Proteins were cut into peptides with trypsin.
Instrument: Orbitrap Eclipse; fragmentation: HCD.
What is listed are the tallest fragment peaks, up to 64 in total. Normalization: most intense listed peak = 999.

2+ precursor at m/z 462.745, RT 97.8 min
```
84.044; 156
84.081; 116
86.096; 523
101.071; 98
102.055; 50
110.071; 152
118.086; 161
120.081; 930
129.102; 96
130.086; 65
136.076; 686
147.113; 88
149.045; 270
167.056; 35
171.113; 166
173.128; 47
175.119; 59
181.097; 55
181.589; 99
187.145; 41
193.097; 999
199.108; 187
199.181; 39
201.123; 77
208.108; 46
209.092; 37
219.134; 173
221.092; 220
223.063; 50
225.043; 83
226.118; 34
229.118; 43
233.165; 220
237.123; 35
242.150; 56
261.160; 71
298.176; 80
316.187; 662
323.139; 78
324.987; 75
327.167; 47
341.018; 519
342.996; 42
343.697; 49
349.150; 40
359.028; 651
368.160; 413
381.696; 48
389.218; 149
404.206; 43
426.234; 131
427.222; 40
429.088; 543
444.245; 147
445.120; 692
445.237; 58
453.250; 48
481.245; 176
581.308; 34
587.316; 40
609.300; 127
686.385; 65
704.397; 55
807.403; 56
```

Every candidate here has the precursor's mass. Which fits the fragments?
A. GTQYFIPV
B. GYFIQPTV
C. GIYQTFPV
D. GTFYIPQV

B: GYFIQPTV.

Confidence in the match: 99%
Explained peaks: y1 (118.086); y2 (219.134); y3 (316.187); y4 (444.245); y6 (704.397); b2 (221.092); b3 (368.160); b4 (481.245); b5 (609.300); b7 (807.403); y2-H2O (201.123); y3-H2O (298.176); y4-H2O (426.234); y4-NH3 (427.222); y6-H2O (686.385); a2 (193.097); a4 (453.250); a5 (581.308); internal PT-CO (171.113); internal PT-H2O (181.097); internal PT (199.108); internal QP (226.118); internal FI-CO (233.165); internal IQ (242.150); internal FI (261.160); internal QPT (327.167); internal FIQ (389.218); Imm-Q-NH3 (84.044); Imm-L/I (86.096); Imm-Q (101.071); Imm-F (120.081); Imm-Y (136.076)